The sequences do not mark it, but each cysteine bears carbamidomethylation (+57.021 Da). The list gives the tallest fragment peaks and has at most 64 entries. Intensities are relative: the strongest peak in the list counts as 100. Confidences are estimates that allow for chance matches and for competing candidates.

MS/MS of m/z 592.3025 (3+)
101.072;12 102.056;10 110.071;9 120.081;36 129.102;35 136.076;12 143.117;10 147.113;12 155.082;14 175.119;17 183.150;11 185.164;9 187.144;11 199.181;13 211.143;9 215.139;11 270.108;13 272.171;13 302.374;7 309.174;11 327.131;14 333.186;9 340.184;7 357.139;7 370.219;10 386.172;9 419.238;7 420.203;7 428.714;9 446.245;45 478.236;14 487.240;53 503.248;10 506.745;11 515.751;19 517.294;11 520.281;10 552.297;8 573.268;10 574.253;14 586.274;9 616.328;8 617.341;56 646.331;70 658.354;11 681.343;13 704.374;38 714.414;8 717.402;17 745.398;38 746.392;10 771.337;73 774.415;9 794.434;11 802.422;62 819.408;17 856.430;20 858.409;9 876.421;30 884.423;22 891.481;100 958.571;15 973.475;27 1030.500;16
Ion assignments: {"E immonium": 102.056, "F immonium": 120.081, "int(GP)": 155.082, "y1": 175.119, "int(PGD)": 270.108, "y2": 272.171, "y5²⁺": 309.174, "int(GPGD)": 327.131, "int(PGDS)": 357.139, "b3": 370.219, "y3": 419.238, "y9-H2O²⁺": 478.236, "y9²⁺": 487.240, "y10-H2O²⁺": 506.745, "y10²⁺": 515.751, "b4": 517.294, "y4": 520.281, "y5": 617.341, "b5": 646.331, "y6": 704.374, "a6": 717.402, "b6": 745.398, "b7": 802.422, "y7": 819.408, "y8-H2O": 858.409, "y8": 876.421, "y9": 973.475, "y10": 1030.500}
ID: RNVFEVGPGDSPTFPR
Estimated confidence: 0.99
Formula: C79H119N23O24
Calculated mass: 1773.8798 Da
Matched intensity: 52%
Species: Homo sapiens
Residues whose order the peaks leave open: R1-V3

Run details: The sample derives from Homo sapiens. Sample conditions: material: cultured breast cancer cells; fraction: 01. Peptides were produced with trypsin as the protease. For these spectra the fragmentation method was HCD.